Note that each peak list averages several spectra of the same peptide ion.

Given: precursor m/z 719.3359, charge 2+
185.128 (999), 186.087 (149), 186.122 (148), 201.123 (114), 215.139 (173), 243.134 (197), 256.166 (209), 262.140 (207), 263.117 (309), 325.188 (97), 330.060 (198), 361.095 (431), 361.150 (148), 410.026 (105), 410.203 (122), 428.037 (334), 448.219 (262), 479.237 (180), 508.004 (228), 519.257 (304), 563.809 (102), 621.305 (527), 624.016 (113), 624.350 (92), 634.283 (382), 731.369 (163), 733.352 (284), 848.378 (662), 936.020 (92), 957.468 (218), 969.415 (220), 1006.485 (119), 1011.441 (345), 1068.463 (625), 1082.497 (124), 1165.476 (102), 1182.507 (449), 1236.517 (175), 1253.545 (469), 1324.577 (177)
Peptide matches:
1. LAANGYDVDAWDK - secure, 99%
PTMs: none
Formula: C64H92N16O22
Calculated monoisotopic mass: 1436.6572 Da
Explained intensity: 57%
Backbone bonds with an ion: 11 of 12
Protein match: Tellurite methyltransferase (tehB, P25397)
Protein positions: 48-60
Labelled peaks: y2 at 262.140, y3 at 448.219, y4 at 519.257, y5 at 634.283, y6 at 733.352, y7 at 848.378, y8 at 1011.441, y9 at 1068.463, y10 at 1182.507, y11 at 1253.545, y12 at 1324.577, b2 at 185.128, b3 at 256.166, y10-17 at 1165.476, y11-17 at 1236.517, b5-17 at 410.203, internal-AN at 186.087

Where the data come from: The sample under study is from Escherichia coli. Fragmentation by HCD.